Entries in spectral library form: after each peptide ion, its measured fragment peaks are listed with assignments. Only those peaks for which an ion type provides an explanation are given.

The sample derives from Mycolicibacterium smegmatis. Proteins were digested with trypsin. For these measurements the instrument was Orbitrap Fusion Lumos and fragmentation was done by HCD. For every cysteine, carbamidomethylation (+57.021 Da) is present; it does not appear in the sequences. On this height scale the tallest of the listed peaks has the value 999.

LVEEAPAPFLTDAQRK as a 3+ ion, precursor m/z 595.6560
169.096 93 internal AP
185.164 885 a2+
213.159 329 b2+
229.117 88 internal VE
241.080 86 internal EE-H2O
259.092 103 internal EE
312.117 72 internal EEA-H2O
330.128 137 internal EEA
502.308 164 y4+
538.296 999 y9++
573.815 173 y10++
622.341 764 y11++
657.859 389 y12++
718.383 217 y6+
777.896 189 y14-H2O++
786.902 439 y14++
831.461 111 y7+
1075.585 470 y9+
1243.673 91 y11+
Certainty: 0.99

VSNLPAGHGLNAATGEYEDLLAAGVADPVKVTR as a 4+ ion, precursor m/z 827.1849
175.118 77 y1+
187.106 82 b2+
283.139 157 b3-H2O+
301.149 396 b3+
375.233 78 y3+
386.238 199 a4+
408.138 83 internal YED
414.233 110 b4+
521.306 119 y10++
556.823 76 y11++
592.340 135 y12++
699.447 469 y6+
762.940 160 y15++
814.472 116 y7+
885.511 293 y8+
908.987 186 y17++
964.827 471 y29+++
965.162 999 y29+++ iso1
1002.022 201 y19++
1041.596 331 y10+
1112.635 392 y11+
1183.674 247 y12+
1202.614 79 b13+
1296.762 120 y13+
Certainty: 0.99